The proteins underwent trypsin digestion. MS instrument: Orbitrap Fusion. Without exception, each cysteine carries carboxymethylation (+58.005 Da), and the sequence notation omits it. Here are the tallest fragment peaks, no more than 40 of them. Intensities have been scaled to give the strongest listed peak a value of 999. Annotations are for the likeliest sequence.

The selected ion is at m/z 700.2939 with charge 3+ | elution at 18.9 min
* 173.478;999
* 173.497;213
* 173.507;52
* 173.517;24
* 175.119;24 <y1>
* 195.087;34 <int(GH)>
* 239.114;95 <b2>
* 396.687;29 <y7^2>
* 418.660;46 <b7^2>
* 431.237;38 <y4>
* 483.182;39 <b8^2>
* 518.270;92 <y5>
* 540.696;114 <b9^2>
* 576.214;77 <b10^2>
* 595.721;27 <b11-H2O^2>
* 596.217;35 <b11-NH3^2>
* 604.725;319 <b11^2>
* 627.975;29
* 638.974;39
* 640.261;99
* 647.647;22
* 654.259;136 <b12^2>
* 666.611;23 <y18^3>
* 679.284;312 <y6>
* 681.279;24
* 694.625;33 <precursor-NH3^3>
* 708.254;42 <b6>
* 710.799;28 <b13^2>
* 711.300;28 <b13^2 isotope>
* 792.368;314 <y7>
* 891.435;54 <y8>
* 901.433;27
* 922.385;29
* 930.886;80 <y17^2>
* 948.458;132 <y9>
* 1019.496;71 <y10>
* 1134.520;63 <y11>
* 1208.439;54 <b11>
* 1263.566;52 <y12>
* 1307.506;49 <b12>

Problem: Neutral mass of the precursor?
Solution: 2097.860 Da, i.e. (m/z − 1.00728) × 3.

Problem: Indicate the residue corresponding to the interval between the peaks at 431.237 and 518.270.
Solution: They sit 87.033 apart, and that matches serine (S) (residue mass 87.032).

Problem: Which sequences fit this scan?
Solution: THNCGHQEDAGVICSGAQR 0.99